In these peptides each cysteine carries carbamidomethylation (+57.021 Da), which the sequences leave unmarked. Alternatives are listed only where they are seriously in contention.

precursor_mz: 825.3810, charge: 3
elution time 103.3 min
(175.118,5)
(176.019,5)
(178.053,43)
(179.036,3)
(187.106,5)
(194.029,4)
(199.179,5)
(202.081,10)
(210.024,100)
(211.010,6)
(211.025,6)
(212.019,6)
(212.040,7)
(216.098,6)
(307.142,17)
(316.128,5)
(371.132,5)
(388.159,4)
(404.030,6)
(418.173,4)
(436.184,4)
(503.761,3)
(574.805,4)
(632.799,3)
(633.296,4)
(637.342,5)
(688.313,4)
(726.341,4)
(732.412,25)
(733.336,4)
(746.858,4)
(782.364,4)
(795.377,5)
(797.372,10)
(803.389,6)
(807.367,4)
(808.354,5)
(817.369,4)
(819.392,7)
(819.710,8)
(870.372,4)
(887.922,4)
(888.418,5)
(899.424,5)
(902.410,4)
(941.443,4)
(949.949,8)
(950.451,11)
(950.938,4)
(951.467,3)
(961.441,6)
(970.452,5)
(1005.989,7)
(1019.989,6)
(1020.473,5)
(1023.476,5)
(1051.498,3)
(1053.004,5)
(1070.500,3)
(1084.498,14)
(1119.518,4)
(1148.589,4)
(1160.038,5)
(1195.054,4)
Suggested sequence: HRVLNDRDEEVELCSSVECK (prob. 0.90)
Mods: only the fixed ones | Elemental formula: C99H164N32O38S2 | Share of listed intensity explained: 20% | Backbone bonds with an ion: 8 of 19 | Source protein: Clustered mitochondria protein homolog (Cluh, Q5SW19) | Taxon: Mus musculus | Order taken from the database: H1-D6, R7-D8, V11-E12, C14-S16, C19-K20
Peak identities: {"307.142": "y2", "418.173": "y3-18", "436.184": "y3", "503.761": "b8^2+", "632.799": "b10^2+", "633.296": "b10^2+ iso1", "746.858": "b12^2+", "803.389": "b13^2+", "819.392": "precursor-18^3+", "819.710": "precursor-17^3+", "870.372": "y14^2+", "961.441": "b16-18^2+", "970.452": "b16^2+", "1019.989": "b17^2+", "1084.498": "b18^2+", "1160.038": "y19-18^2+"}

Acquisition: The study covers Homo sapiens and Mus musculus. The protease used was trypsin. Tandem mass spectra were obtained on Q Exactive.